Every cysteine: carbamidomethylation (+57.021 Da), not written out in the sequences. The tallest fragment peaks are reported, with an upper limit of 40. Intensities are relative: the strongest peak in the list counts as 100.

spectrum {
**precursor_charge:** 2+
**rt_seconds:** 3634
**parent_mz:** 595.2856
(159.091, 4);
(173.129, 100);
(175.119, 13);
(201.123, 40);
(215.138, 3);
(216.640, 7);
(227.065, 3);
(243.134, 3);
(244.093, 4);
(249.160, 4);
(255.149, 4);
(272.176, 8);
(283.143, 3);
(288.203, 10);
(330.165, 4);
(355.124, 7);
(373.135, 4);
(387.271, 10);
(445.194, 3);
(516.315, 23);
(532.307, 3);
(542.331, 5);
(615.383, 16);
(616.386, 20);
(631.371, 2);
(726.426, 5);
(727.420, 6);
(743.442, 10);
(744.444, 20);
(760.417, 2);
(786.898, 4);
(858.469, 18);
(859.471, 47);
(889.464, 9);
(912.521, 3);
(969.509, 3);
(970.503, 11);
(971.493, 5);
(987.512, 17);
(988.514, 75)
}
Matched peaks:
imm(W) 159.091
y1 175.119
Leading candidate: IPDWYNPER
Estimated confidence: toss-up
Alternative assignments: M(+15.99)ADPENEVLR, long shot
Measured neutral mass: 1188.557 Da

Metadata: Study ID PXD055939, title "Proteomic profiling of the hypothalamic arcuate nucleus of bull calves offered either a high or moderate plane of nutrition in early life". Sample source (organism): Bos taurus. Sample conditions: material: hypothalamic arcuate nucleus. The digesting enzyme was trypsin. Acquisition details: instrument Q Exactive HF, fragmentation HCD.